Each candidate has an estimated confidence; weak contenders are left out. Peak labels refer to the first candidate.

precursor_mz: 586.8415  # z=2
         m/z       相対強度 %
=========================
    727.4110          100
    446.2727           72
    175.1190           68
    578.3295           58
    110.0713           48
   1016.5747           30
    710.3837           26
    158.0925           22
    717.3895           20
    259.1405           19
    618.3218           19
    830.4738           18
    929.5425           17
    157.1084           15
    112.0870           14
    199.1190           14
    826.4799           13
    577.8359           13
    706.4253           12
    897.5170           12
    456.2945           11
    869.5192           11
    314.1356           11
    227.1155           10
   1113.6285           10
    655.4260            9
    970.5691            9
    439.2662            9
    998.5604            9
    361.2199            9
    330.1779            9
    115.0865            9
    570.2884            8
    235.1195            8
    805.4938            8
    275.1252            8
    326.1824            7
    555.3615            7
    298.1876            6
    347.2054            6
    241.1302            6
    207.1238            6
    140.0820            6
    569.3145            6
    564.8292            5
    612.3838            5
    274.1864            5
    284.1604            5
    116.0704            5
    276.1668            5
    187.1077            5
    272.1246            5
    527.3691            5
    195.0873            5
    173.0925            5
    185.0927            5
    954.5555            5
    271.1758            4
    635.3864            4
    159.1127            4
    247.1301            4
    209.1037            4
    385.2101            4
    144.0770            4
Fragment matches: b7 (727.4110), y4 (446.2727), y1 (175.1190), precursor-17(2+) (578.3295), y10 (1016.5747), b7-17 (710.3837), y1-17 (158.0925), y7 (717.3895), y2-17 (259.1405), y6 (618.3218), y8 (830.4738), y9 (929.5425), y1-18 (157.1084), immonium R-17 (112.0870), b8 (826.4799), precursor-18(2+) (577.8359), b9 (897.5170), b4 (456.2945), a9 (869.5192), b2-17 (227.1155), a10 (970.5691), b4-17 (439.2662), b10 (998.5604), y3-17 (330.1779), b3-17 (326.1824), b5 (555.3615), y3 (347.2054), b6 (612.3838), y2 (276.1668), internal-SV (187.1077), internal-VGD (272.1246), a5 (527.3691), internal-AT (173.0925), internal-SV-28 (159.1127), internal-LVGD (385.2101)
Assignment: RSVLVGDVATR
Probability correct: 0.99
Mods: none; Chemical formula: C49H89N17O16; Matched intensity: 74%; Bonds covered: 10 of 10; Protein: IS200-type transposase (C498_02420, A0A384KMK6); Location: 23-33; Residues whose order the peaks leave open: none

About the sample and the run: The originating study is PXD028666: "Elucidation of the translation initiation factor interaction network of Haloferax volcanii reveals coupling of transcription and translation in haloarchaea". The biological material was derived from Haloferax volcanii. Nickel-chelating Sepharose affinity eluates dialyzed, trypsin digested, C18 desalted; nanoLC on 50 cm C18 column, Orbitrap Velos Pro, data-dependent CID or HCD MS/MS; Proteome Discoverer SEQUEST search. Experimental condition: material: cytoplasmic extract, nickel affinity eluate; extract: His6-tag co-affinity isolation, tryptic digest. Protease for the digest: trypsin. Instrument and fragmentation method: LTQ Orbitrap Velos, HCD.